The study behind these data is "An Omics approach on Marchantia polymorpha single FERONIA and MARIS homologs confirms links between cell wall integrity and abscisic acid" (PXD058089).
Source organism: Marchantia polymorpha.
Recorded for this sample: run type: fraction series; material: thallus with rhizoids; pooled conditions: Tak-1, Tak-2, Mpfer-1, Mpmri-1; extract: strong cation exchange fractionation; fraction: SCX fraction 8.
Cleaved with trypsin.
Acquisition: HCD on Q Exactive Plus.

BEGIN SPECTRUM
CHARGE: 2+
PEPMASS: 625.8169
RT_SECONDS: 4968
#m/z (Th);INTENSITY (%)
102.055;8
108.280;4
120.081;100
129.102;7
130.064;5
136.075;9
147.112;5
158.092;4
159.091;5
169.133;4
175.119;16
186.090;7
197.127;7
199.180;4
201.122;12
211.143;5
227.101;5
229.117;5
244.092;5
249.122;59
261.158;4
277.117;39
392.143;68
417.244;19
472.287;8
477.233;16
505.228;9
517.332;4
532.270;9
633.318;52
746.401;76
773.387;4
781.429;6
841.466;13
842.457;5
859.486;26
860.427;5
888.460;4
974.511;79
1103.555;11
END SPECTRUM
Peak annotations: y1+ 175.119 | y3+ 417.244 | y4+ 532.270 | y5+ 633.318 | y6+ 746.401 | y7+ 859.486 | y8+ 974.511 | y9+ 1103.555 | b2+ 277.117 | b3+ 392.143 | b4+ 505.228 | y1-NH3+ 158.092 | y7-NH3+ 842.457 | a2+ 249.122 | a4+ 477.233 | internal DI-CO 201.122 | internal DI 229.117 | E immonium 102.055 | F immonium 120.081
Assignment: FEDIITDLER [99%]
Modifications: none; Elemental formula: C55H87N13O20; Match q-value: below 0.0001; Order taken from the database: L8-E9